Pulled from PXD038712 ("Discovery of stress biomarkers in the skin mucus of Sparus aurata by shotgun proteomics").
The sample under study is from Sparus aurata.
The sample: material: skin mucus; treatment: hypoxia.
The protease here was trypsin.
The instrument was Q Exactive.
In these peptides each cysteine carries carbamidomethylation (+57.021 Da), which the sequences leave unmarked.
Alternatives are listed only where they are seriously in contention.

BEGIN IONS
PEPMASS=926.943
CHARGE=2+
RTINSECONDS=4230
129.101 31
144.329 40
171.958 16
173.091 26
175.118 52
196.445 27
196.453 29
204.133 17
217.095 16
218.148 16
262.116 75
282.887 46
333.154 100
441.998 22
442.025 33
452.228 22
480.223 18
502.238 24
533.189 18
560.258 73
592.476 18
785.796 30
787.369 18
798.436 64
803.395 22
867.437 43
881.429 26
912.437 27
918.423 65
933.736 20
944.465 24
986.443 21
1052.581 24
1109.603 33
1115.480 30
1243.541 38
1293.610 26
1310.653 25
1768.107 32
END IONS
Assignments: y1 175.118 | b2 262.116 | b3 333.154 | a4 452.228 | b4 480.223 | y8²⁺ 502.238 | y4 560.258 | y13-H2O²⁺ 787.369 | y6 803.395 | parent-NH3²⁺ 918.423 | y8-NH3 986.443 | y9-NH3 1115.480 | y10-NH3 1243.541 | b11 1293.610
Suggested sequence: FNAFIQEAESRPQCR
Estimated probability: 0.99
Mods: only the fixed ones
Chemical formula: C79H121N25O25S
Intensity explained: 45%
Cleavages seen: 7 of 14
Protein match: Rho guanine nucleotide exchange factor (GEF) 1 (arhgef1, A0A671WCT3)
Species: Sparus aurata
Neutral mass: 1851.871 Da